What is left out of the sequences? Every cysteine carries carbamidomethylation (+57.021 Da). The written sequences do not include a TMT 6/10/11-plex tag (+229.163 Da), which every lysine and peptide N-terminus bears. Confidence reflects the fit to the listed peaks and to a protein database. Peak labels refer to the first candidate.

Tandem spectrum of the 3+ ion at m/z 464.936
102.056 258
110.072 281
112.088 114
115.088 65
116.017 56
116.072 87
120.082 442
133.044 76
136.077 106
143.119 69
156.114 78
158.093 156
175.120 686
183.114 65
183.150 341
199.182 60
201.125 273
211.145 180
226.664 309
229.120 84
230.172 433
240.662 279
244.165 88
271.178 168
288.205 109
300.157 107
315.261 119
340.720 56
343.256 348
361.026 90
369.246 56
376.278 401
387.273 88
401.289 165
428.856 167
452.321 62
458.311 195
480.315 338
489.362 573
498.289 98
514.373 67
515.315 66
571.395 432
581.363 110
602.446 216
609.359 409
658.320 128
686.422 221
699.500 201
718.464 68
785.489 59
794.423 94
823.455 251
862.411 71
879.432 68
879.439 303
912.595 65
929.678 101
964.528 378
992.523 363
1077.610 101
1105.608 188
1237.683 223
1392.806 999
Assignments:
175.120 y_1
288.205 y_2
401.289 y_3
514.373 y_4
571.395 y_5
718.464 y_6
515.315 b_2
879.432 b_5
992.523 b_6
1105.608 b_7
158.093 y_1-NH3
271.178 y_2-NH3
498.289 b_2-NH3
658.320 b_3-NH3
862.411 b_5-NH3
964.528 a_6
1077.610 a_7
1392.806 prec
102.056 immonium E
112.088 immonium R-NH3
120.082 immonium F
133.044 immonium C(cam)
230.172 tag ion
Likeliest peptide: RECFGILLR (99%)
Modified residues: only the fixed ones
Monoisotopic mass: 1391.7910 Da
Protein match: Leucine--tRNA ligase (leuS, Q0K707)
Residues: 1232-1240
Taxon: Cupriavidus necator
Stretches of unproven order: R1-E2

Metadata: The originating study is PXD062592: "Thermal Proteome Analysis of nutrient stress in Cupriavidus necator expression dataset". In terms of species, the sample is from Cupriavidus necator H16. Conditions of this sample: strain: H16; material: cells. Digestion was done with trypsin. Measured on Q Exactive. Where isotope peaks gave a fragment's charge, it was converted to its singly charged m/z.